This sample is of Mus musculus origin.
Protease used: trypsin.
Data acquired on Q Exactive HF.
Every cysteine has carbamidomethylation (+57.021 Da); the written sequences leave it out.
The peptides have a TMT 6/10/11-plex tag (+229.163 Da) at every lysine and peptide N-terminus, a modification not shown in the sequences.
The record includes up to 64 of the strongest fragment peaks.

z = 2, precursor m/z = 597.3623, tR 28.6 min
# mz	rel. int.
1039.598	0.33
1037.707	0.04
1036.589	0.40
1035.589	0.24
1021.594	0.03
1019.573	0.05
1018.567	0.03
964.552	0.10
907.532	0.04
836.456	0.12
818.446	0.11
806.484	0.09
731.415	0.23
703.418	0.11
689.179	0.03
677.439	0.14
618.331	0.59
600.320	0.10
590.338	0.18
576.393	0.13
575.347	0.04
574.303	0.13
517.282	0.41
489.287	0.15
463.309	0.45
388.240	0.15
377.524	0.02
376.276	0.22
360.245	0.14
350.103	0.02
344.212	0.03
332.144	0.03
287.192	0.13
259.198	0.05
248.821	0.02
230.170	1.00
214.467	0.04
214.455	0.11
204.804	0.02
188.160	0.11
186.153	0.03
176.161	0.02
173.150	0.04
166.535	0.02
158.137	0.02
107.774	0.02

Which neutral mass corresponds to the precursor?
The calculation (m/z − 1.00728) × 2 returns 1192.710 Da.

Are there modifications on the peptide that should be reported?
No modifications to list.

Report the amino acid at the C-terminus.
Residue: lysine (K).

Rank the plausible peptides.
{"GTETISK": "secure"}

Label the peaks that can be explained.
230.170 -> tag ion | 618.331 -> b4 | 463.309 -> y2 | 517.282 -> b3 | 731.415 -> b5 | 376.276 -> y1 | 590.338 -> a4 | 388.240 -> b2 | 489.287 -> a3 | 677.439 -> y4 | 360.245 -> a2 | 287.192 -> b1 | 576.393 -> y3 | 818.446 -> b6 | 703.418 -> a5 | 600.320 -> b4-H2O | 806.484 -> y5 | 259.198 -> a1 | 907.532 -> y6 | 332.144 -> int(TET)

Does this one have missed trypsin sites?
No, none.

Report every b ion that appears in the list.
b1, b2, b3, b4, b5 and b6.

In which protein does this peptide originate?
Peptidyl-prolyl cis-trans isomerase FKBP3 (Fkbp3, Q62446), residues 74 to 80.